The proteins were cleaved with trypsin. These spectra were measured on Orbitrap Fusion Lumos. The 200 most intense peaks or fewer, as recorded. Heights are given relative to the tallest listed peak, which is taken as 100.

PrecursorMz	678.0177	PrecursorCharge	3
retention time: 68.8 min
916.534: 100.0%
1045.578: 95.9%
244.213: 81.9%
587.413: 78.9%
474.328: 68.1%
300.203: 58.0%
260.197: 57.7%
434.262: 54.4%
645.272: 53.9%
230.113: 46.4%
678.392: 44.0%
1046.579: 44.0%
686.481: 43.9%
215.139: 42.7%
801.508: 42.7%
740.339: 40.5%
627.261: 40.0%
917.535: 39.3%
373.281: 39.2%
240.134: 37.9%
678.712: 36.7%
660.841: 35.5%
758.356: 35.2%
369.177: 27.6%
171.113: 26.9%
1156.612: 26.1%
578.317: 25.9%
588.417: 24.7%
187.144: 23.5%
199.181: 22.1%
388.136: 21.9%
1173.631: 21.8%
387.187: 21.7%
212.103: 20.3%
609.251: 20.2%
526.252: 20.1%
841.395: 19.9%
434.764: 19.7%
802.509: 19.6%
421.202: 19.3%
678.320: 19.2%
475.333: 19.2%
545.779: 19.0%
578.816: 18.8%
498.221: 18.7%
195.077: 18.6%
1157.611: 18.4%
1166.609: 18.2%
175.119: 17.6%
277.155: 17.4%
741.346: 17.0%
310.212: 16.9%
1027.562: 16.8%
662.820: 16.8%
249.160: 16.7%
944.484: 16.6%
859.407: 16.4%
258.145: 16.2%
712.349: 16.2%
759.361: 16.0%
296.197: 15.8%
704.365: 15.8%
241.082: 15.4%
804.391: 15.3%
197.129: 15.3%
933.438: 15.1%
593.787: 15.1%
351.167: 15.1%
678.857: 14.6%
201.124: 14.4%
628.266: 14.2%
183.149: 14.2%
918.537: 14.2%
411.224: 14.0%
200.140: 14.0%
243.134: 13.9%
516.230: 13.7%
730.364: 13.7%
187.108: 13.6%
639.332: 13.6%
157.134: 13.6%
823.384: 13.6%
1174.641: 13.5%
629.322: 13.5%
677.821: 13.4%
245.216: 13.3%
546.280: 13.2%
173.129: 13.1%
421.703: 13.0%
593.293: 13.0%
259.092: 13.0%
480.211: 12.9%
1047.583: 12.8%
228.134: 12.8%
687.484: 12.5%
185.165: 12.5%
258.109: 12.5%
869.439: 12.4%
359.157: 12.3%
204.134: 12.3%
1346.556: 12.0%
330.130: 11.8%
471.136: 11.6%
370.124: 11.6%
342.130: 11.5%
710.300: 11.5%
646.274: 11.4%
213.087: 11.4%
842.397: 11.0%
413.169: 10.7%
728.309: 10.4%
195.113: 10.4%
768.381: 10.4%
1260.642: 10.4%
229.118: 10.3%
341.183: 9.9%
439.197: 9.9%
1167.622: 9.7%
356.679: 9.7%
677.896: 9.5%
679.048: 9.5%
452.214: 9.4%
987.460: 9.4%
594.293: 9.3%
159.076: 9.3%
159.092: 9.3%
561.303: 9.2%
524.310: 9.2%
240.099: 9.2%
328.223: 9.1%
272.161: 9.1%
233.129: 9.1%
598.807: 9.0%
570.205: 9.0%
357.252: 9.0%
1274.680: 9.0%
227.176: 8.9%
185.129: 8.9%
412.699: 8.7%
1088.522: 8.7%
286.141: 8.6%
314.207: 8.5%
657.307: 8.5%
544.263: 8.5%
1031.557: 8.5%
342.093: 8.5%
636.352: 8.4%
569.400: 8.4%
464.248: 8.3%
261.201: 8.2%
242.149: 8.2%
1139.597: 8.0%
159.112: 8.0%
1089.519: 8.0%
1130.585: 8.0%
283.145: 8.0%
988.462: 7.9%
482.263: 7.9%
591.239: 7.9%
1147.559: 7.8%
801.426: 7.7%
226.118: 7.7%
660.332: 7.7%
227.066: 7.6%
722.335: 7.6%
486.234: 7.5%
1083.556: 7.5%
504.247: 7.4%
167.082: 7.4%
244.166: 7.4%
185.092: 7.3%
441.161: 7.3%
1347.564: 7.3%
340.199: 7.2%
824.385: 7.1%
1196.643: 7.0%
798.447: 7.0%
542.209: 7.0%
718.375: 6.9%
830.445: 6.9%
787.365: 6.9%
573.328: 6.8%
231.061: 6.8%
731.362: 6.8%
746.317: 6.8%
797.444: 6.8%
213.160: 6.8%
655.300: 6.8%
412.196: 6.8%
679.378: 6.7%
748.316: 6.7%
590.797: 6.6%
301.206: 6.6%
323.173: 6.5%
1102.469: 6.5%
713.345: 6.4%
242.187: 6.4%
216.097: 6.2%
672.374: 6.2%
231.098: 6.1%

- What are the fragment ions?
  260.197 [y(2)]; 373.281 [y(3)]; 187.144 [y(3)²⁺]; 474.328 [y(4)]; 587.413 [y(5)]; 686.481 [y(6)]; 801.508 [y(7)]; 916.534 [y(8)]; 1045.578 [y(9)]; 1173.631 [y(10)]; 1274.680 [y(11)]; 258.145 [b(2)]; 387.187 [b(3)]; 516.230 [b(4)]; 645.272 [b(5)]; 758.356 [b(6)]; 859.407 [b(7)]; 987.460 [b(8)]; 1346.556 [b(11)]; 242.187 [y(2)-H2O]; 569.400 [y(5)-H2O]; 1027.562 [y(9)-H2O]; 1156.612 [y(10)-NH3]; 578.317 [y(10)-H2O²⁺]; 240.134 [b(2)-H2O]; 369.177 [b(3)-H2O]; 185.092 [b(3)-H2O²⁺]; 498.221 [b(4)-H2O]; 627.261 [b(5)-H2O]; 740.339 [b(6)-H2O]; 841.395 [b(7)-H2O]; 421.202 [b(7)-H2O²⁺]; 730.364 [a(6)]; 185.165 [internal-VL-CO]; 197.129 [internal-IT-H2O]; 199.181 [internal-IL-CO]; 212.103 [internal-TQ-H2O]; 213.160 [internal-VL]; 215.139 [internal-IT]; 227.176 [internal-IL]; 230.113 [internal-TQ]; 231.061 [internal-DD]; 231.098 [internal-EE-CO]; 240.099 [internal-QE-H2O]; 241.082 [internal-EE-H2O]; 243.134 [internal-EI]; 258.109 [internal-QE]; 259.092 [internal-EE]; 296.197 [internal-VLT-H2O]; 310.212 [internal-LTI-H2O]; 314.207 [internal-VLT]; 328.223 [internal-LTI]; 330.130 [internal-DDV]; 359.157 [internal-TQE]; 370.124 [internal-EEE-H2O]; 388.136 [internal-EEE]; 261.201 [y(2) iso1]; 421.703 [b(7)-H2O²⁺ iso1]; 475.333 [y(4) iso1]; 578.816 [y(10)-H2O²⁺ iso1]; 588.417 [y(5) iso1]; 628.266 [b(5)-H2O iso1]; 646.274 [b(5) iso1]; 687.484 [y(6) iso1]; 731.362 [a(6) iso1]; 741.346 [b(6)-H2O iso1]; 759.361 [b(6) iso1]; 802.509 [y(7) iso1]; 842.397 [b(7)-H2O iso1]; 917.535 [y(8) iso1]; 918.537 [y(8) iso2]; 988.462 [b(8) iso1]; 1046.579 [y(9) iso1]; 1047.583 [y(9) iso2]; 1157.611 [y(10)-NH3 iso1]; 1174.641 [y(10) iso1]; 1347.564 [b(11) iso1]

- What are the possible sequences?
  EKEEEITQEDDVLTILK
Probability correct: 99%

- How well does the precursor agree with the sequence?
  Theory gives m/z 678.0159; the error is then +2.6 ppm.

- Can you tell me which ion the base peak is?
  The peak at m/z 916.534 belongs to y(8), i.e. the last 8 residues (DDVLTILK), charge 1+.